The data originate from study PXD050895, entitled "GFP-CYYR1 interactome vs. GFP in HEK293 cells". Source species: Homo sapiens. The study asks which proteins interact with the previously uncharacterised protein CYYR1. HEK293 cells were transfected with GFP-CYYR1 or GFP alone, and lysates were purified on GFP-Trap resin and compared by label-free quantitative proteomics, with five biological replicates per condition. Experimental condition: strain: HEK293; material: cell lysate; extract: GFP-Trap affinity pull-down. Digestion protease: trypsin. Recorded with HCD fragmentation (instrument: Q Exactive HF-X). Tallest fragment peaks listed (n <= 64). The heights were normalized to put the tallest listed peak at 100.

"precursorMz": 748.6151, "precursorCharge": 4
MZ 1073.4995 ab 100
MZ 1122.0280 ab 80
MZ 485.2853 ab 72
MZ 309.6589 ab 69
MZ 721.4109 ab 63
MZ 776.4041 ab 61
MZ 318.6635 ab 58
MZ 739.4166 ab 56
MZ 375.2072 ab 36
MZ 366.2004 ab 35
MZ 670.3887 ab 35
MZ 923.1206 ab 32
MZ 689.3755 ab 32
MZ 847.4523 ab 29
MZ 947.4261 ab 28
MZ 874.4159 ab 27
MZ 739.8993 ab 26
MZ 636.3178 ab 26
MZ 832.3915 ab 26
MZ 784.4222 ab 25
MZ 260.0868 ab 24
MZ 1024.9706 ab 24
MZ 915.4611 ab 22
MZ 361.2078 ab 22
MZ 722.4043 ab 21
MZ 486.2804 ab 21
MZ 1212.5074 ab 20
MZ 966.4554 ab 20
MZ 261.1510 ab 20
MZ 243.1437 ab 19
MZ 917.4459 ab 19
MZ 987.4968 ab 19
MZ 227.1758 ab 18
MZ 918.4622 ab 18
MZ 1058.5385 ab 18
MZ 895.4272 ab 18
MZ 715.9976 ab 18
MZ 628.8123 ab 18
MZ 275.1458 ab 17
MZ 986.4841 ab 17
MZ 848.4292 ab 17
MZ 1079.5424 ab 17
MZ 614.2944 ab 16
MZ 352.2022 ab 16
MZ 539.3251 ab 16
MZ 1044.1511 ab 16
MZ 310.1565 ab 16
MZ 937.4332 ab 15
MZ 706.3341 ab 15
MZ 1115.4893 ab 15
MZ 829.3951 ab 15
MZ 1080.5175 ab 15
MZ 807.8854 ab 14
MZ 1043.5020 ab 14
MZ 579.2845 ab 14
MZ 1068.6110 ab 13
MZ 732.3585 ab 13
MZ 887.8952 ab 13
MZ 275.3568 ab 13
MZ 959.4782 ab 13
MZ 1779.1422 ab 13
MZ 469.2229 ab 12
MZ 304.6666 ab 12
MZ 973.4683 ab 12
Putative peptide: SRPAHSLPPGEDGRVEPYVDFAEFYR [0.90]
PTMs: none
Chemical formula: C135H195N37O41
Calculated mass: 2990.4311 Da
Intensity explained: 36%
Protein match: TGF-beta-activated kinase 1 and MAP3K7-binding protein 1 (TAB1, Q15750)
Residues: 464-489
Taxon: Homo sapiens
Order taken from the database: S1-H5, G10-D12, G13-Y18, F21-A22, E23-R26
Ion assignments:
b5++ 275.1458
b6-H2O++ 309.6589
b6-NH3++ 310.1565
b6++ 318.6635
b7-H2O++ 366.2004
b7++ 375.2072
y4 614.2944
b6 636.3178
y18+++ 715.9976
y6 832.3915
y14++ 874.4159
y7 947.4261
b18++ 973.4683
y17++ 1024.9706
y18++ 1073.4995
b20++ 1080.5175
y19++ 1122.0280